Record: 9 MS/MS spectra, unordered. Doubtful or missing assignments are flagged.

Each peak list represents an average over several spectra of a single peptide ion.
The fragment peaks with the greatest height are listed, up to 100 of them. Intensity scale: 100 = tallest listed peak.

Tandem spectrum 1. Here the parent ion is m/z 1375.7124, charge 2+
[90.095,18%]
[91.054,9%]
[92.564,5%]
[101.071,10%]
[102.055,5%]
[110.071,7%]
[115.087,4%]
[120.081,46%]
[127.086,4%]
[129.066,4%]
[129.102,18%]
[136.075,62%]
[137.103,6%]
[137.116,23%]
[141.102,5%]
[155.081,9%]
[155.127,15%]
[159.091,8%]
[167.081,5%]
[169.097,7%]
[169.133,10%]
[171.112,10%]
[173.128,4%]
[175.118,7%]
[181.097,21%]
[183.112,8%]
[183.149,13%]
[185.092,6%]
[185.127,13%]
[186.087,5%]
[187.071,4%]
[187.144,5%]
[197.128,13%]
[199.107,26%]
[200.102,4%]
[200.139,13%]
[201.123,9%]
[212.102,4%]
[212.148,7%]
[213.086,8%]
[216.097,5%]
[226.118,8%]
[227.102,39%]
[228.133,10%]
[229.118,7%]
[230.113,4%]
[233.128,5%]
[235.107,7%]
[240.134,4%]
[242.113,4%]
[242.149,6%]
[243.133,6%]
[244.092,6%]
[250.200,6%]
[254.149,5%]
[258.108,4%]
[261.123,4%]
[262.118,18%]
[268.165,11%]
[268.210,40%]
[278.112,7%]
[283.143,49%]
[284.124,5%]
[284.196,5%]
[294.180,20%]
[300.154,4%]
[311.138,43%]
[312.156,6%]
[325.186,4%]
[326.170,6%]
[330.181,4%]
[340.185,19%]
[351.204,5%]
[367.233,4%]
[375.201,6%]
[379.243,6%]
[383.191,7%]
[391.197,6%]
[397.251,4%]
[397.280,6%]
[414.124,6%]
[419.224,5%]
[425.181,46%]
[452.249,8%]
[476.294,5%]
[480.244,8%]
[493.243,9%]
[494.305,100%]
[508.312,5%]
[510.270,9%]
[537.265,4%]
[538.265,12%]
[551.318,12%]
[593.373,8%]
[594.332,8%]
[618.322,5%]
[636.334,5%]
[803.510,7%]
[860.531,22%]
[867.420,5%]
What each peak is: b2 311.138; b3 425.181; b4 538.265; a2 283.143; a4 510.270; internal-GPL 268.165; internal-NLP 325.186; internal-VPE 326.170; internal-PEL 340.185; internal-GPLV 367.233; internal-FNL 375.201; internal-N[+0.9840]GPL 383.191; internal-PN[+0.9840]GPL 480.244; imm(E) 102.055; imm(F) 120.081; imm(Y) 136.075
Best match: YFNLPTILTTSFETGPN[+0.9840]GPLVPELK[+0.9840] (confidence 60%)

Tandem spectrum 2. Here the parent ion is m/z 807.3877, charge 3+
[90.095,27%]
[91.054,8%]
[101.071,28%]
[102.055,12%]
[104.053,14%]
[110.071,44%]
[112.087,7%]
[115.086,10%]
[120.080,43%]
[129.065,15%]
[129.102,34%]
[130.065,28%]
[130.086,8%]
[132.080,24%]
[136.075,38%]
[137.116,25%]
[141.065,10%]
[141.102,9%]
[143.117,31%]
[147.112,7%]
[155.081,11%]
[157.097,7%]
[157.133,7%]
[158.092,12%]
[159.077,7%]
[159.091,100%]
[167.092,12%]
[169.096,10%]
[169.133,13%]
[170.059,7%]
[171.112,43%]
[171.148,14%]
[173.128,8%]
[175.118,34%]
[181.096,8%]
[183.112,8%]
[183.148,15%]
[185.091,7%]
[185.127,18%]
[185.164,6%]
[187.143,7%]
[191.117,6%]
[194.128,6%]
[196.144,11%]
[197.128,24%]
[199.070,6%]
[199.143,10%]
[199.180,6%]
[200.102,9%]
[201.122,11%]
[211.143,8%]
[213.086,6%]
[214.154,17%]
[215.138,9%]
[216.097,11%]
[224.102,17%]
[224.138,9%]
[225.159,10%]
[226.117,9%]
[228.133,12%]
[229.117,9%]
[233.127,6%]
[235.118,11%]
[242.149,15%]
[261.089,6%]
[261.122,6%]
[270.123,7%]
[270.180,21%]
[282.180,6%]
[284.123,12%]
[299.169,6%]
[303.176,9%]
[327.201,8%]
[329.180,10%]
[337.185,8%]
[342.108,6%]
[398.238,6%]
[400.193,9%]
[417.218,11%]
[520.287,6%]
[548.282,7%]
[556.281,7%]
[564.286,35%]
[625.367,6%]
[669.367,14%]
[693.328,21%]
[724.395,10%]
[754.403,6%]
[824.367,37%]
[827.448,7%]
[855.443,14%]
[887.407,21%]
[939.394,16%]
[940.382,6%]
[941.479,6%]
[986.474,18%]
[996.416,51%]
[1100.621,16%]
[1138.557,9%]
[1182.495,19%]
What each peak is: y1 175.118; y3 303.176; y4 417.218; y5 564.286; y6 693.328; y7 824.367; y8 939.394; y9 996.416; y10 1182.495; b2 171.112; b3 270.180; y1-NH3 158.092; y4-NH3 400.193; a2 143.117; internal-VGA 228.133; internal-PIA 282.180; internal-AVVG 327.201; imm(Q) 101.071; imm(E) 102.055; imm(M) 104.053; imm(R-NH3) 112.087; imm(F) 120.080; imm(W) 159.091; y8 iso1 940.382
Best match: VAVVGAM[+57.0215]SGPIAQWGDMEFNGAR (confidence 95%)
Calculated mass: 2419.1413 Da
Intensity explained: 39%

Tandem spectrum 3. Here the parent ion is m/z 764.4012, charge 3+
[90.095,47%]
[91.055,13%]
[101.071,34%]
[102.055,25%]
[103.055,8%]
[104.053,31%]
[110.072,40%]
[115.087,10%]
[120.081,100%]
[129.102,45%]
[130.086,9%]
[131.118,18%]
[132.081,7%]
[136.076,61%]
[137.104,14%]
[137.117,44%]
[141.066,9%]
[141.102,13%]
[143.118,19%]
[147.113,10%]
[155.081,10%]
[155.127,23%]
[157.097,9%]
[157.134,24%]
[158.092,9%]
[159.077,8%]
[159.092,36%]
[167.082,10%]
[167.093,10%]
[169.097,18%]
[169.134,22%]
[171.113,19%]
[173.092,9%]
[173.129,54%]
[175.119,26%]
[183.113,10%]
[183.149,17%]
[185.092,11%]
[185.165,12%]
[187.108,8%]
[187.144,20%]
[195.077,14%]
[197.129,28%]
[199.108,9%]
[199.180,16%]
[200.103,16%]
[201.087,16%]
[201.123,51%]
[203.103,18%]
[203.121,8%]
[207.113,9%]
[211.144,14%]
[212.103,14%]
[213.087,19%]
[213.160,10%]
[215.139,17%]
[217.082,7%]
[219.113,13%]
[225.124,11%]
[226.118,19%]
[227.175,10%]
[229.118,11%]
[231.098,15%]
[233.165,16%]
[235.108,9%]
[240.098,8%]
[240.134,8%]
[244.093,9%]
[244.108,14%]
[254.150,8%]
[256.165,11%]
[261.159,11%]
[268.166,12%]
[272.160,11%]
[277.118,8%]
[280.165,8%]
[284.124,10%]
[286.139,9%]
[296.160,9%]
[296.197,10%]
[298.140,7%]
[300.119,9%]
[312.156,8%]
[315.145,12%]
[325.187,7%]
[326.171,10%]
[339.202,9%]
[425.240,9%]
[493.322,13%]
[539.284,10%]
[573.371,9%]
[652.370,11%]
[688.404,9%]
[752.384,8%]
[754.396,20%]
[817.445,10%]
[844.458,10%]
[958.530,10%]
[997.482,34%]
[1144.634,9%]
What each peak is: y1 175.119; y2 2+ 167.093; y6 754.396; y9 997.482; y1-NH3 158.092; b2-NH3 225.124; b3-NH3 296.160; imm(Q) 101.071; imm(E) 102.055; imm(H) 110.072; imm(W) 159.092
Best match: IQALAGWIAEQIGADVNHAT[+57.0215]R (confidence 60%)

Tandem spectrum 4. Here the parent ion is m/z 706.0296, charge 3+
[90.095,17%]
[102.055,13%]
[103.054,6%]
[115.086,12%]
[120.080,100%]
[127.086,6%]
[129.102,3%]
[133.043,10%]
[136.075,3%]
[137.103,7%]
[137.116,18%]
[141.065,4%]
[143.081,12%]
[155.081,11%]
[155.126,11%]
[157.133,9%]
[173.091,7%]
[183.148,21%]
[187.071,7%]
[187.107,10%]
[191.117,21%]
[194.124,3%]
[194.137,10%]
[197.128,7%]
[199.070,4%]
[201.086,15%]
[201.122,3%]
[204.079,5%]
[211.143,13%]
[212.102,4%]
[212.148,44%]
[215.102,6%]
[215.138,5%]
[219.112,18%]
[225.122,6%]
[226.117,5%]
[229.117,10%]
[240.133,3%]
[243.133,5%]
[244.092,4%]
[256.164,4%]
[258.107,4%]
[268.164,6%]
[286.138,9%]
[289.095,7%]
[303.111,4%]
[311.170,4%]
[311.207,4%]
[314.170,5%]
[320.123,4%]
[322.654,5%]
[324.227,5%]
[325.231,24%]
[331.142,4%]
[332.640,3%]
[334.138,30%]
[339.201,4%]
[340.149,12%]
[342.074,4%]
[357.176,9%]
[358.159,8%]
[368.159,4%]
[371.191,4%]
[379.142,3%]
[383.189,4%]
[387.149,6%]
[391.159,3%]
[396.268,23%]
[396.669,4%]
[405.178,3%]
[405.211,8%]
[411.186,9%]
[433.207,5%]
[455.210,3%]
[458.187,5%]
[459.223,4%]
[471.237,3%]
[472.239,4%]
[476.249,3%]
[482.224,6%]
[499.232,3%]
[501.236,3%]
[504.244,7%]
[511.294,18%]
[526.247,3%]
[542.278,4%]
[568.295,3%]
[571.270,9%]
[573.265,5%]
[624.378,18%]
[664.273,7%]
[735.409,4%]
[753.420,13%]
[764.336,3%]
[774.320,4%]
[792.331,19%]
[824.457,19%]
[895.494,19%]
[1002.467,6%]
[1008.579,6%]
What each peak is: b2 219.112; b3 334.138; b4 433.207; b5 504.244; b6 664.273; b8 792.331; b10 1002.467; y1-H2O 129.102; y2-NH3 187.107; b8-H2O 774.320; a2 191.117; a4 405.211; a5 476.249; a8 764.336; internal-AGP 226.117; internal-LAA 256.164; internal-GPL 268.164; internal-ADV 286.138; internal-C[+57.0215]AG 289.095; internal-AC[+57.0215]A 303.111; internal-PLL 324.227; internal-VAC[+57.0215] 331.142; internal-AGPL 339.201; internal-LD[+57.0215]A 357.176; internal-AE[+57.0215]L 371.191; imm(F) 120.080; imm(C(cam)) 133.043
Best match: FADVAC[+57.0215]AGPLLAAE[+57.0215]LD[+57.0215]ALGK (confidence 55%); or FADVAC[+57.0215]AGPLLAAE[+57.0215]LDALGK[+57.0215] (confidence 20%); or FADVAC[+57.0215]AGPLLAAELD[+57.0215]ALGK[+57.0215] (confidence 15%)
Positional isomers that this scan does not fully resolve.

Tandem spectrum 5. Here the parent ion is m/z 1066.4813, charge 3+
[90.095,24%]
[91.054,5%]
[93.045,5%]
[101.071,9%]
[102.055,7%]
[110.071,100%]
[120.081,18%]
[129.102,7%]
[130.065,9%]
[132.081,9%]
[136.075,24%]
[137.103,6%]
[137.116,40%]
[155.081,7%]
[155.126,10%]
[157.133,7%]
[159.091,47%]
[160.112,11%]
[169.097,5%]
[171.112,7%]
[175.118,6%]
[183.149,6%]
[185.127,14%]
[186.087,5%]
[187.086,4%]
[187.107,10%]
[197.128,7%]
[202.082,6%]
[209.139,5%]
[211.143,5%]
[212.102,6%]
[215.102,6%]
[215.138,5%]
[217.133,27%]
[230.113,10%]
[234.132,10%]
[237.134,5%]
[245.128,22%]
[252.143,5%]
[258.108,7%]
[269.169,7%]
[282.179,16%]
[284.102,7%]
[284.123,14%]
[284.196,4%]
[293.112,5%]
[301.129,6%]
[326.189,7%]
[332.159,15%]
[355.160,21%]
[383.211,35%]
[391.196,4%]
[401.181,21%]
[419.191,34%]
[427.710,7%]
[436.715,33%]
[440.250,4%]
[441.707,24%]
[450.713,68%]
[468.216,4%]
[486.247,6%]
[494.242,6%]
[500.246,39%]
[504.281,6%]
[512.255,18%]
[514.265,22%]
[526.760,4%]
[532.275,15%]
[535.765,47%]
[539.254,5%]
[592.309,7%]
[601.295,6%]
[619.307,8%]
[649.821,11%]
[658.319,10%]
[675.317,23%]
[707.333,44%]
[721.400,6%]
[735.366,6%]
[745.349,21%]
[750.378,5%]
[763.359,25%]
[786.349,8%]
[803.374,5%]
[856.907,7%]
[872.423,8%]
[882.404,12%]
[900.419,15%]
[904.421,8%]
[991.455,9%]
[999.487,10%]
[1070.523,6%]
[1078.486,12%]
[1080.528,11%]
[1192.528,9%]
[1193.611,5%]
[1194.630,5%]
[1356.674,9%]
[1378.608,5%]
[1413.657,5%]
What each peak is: y6 2+ 355.160; y7 2+ 419.191; y1-H2O 171.112; b2-H2O 187.086; b21-NH3 2+ 1078.486; imm(Q) 101.071; imm(E) 102.055; imm(H) 110.071; imm(F) 120.081; imm(Y) 136.075; imm(W) 159.091
Best match: FGS[+42.0106]SISGSHVAIDDIEGAWNSSTQYEGGNK[+42.0106] (confidence 60%)

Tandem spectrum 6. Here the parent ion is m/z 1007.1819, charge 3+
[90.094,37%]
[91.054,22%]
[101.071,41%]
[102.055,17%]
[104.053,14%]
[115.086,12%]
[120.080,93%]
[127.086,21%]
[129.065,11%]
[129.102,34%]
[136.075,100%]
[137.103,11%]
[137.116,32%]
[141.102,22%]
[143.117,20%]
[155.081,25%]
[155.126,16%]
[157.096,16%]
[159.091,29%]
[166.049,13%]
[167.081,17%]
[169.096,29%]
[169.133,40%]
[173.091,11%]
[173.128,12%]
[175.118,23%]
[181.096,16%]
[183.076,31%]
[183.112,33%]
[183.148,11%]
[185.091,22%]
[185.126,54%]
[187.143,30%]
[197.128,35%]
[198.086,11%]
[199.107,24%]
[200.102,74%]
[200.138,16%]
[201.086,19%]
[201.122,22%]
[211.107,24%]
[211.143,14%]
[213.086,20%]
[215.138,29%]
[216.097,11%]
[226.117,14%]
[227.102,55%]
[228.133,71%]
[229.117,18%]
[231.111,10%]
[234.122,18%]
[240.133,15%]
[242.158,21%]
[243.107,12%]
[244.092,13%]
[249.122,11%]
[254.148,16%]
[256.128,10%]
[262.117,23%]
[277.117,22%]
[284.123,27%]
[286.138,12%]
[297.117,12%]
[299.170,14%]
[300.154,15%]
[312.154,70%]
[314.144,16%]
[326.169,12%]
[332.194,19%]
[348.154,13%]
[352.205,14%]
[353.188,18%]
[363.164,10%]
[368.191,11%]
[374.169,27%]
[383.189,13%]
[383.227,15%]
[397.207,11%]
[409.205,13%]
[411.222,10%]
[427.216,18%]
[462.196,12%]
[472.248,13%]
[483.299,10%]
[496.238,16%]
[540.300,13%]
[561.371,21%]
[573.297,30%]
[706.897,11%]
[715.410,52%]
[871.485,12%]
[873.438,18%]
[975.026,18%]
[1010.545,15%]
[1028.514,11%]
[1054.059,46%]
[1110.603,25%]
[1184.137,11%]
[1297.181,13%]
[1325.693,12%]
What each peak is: b2 200.102; b3 314.144; y1-H2O 129.102; y3-NH3 2+ 173.091; b2-NH3 183.076; b3-NH3 297.117; b18-H2O 2+ 1054.059; imm(Q) 101.071; imm(F) 120.080; imm(Y) 136.075
Best match: AQNFE[+14.0157]AVAQYQFD[+14.0157]FGL[+14.0157]RPSVAYLQSK (confidence 30%); or AQNFEAVAQYQFD[+14.0157]FGL[+14.0157]R[+14.0157]PSVAYLQSK (confidence 20%); or AQNFE[+14.0157]AVAQYQFDFGL[+14.0157]R[+14.0157]PSVAYLQSK (confidence 5%); or HSVSRLVGAPPGYVGYEEGGYLTEAVRR (confidence 5%)

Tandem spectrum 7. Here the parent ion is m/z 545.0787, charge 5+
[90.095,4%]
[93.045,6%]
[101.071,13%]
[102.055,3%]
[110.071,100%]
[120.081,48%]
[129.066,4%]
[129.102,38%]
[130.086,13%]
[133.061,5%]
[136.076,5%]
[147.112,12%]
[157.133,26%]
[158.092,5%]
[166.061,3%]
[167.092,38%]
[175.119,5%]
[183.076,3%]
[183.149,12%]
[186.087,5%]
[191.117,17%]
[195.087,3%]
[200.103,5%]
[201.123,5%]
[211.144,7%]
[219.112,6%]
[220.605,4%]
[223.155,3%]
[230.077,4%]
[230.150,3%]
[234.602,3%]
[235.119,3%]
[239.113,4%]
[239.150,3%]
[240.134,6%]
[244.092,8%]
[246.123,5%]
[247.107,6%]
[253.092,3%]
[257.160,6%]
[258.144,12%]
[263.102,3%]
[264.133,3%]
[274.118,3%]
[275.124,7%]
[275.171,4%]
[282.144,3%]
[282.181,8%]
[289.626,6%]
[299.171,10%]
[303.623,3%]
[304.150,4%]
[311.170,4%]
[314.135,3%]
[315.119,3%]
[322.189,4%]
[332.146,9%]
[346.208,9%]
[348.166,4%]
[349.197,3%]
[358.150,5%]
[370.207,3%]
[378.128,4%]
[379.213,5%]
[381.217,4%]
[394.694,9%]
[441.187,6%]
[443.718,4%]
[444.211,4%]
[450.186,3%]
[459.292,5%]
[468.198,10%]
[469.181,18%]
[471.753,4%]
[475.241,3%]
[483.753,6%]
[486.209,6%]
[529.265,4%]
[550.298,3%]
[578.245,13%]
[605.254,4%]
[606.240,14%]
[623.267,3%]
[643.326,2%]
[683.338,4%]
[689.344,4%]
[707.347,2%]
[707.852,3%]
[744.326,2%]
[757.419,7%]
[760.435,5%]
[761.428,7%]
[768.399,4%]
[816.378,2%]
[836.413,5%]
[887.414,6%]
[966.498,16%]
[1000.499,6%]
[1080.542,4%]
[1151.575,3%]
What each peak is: y1 147.112; y2 275.171; y3 346.208; y4 459.292; y4 2+ 230.150; y6 689.344; y7 836.413; b3 486.209; b4 623.267; y1-H2O 129.102; y1-NH3 130.086; y2-H2O 257.160; y2-NH3 258.144; b2-H2O 274.118; b3-H2O 468.198; b3-NH3 469.181; b3-H2O 2+ 234.602; b4-H2O 605.254; b4-NH3 606.240; b4-NH3 2+ 303.623; b7-NH3 887.414; b7-H2O 2+ 443.718; b7-NH3 2+ 444.211; b8-NH3 1000.499; b11-NH3 2+ 683.338; a1 101.071; a2 264.133; internal-PL-CO 183.149; internal-AQ 200.103; internal-PL 211.144; internal-HP 235.119; internal-HT 239.113; internal-DH 253.092; internal-FD 263.102; internal-HH 275.124; internal-PLA 282.181; internal-H[+57.0215]H-CO 304.150; internal-AIH 322.189; internal-H[+57.0215]H 332.146; internal-YH[+57.0215] 358.150; internal-FDD 378.128; imm(H) 110.071; imm(F) 120.081; imm(Y) 136.076
Best match: QYH[+57.0215]HPLAIHLDHHTKFDDIAQK (confidence 90%)
Calculated mass: 2720.3572 Da
Intensity explained: 57%

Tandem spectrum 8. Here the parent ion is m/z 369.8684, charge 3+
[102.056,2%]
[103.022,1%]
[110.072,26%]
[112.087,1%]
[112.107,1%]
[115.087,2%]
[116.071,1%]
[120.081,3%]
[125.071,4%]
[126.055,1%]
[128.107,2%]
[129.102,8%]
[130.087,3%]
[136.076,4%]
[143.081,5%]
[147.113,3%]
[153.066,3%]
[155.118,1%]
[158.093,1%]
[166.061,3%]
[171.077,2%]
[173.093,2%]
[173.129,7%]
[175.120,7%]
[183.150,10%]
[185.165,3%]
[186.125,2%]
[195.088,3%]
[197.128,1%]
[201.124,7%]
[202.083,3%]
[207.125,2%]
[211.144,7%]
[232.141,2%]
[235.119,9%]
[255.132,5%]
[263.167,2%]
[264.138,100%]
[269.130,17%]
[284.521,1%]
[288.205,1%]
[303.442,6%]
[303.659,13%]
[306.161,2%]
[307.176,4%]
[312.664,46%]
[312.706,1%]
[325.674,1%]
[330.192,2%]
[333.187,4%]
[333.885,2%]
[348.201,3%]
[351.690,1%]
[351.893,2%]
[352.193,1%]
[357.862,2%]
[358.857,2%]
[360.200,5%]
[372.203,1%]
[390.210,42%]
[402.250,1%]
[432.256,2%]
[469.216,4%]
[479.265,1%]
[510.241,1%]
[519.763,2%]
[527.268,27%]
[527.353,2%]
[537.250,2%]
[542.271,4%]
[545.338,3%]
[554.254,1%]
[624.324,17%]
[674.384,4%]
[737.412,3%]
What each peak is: y1 175.120; y2 232.141; y3 333.187; y4 390.210; y5 527.268; y5 2+ 264.138; y6 624.324; y6 2+ 312.664; y7 737.412; y1-NH3 158.093; y4-H2O 372.203; y5-NH3 510.241; y5-H2O 2+ 255.132; y6-H2O 2+ 303.659; y7-H2O 2+ 360.200; internal-LP-CO 183.150; internal-HG 195.088; internal-PH-CO 207.125; internal-LP 211.144; internal-PH 235.119; internal-LPH 348.201; imm(H) 110.072; imm(R-NH3) 112.087
Best match: GAT[+42.0106]VLPHGTGR (confidence 99%)
Calculated mass: 1106.5833 Da
Intensity explained: 69%

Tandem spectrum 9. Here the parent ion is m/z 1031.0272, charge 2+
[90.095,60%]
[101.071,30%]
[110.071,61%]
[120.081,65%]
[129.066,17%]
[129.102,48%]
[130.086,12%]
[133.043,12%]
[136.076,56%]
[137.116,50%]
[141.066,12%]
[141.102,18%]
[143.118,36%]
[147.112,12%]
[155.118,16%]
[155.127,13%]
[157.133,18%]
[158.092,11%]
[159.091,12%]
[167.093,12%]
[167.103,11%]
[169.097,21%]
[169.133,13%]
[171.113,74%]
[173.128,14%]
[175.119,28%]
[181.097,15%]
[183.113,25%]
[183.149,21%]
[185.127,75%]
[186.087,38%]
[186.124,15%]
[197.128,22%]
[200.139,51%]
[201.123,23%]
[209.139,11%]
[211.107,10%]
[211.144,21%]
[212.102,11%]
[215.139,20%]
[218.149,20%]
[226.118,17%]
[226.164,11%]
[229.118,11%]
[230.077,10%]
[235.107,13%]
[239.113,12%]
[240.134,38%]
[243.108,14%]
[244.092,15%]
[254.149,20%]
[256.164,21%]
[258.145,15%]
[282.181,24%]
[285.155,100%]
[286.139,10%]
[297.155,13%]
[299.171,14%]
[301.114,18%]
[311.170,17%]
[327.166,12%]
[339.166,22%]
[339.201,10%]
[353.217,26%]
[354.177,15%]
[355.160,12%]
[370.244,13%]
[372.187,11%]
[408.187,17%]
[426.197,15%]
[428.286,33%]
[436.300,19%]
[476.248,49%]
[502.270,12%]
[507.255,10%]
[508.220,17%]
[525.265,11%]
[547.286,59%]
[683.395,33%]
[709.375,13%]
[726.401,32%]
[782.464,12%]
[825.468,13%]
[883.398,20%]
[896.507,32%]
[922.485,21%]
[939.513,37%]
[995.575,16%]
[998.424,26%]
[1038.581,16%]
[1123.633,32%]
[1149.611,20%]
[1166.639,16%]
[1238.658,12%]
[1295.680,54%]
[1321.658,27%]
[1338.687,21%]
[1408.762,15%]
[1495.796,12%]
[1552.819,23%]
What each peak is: b2 171.113; b3 285.155; b15 1552.819; b18 2+ 922.485; a2 143.118; imm(Q) 101.071; imm(Y) 136.076
Best match: VANLGS[+43.0058]LGDQVNVK[+43.0058]AGYAR[+43.0058] (confidence 60%); or IAAPTREEIDDALSGLFSR (confidence 10%)
More than one sequence is compatible with the scan.

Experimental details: Derived from Escherichia coli. Fragmented using HCD.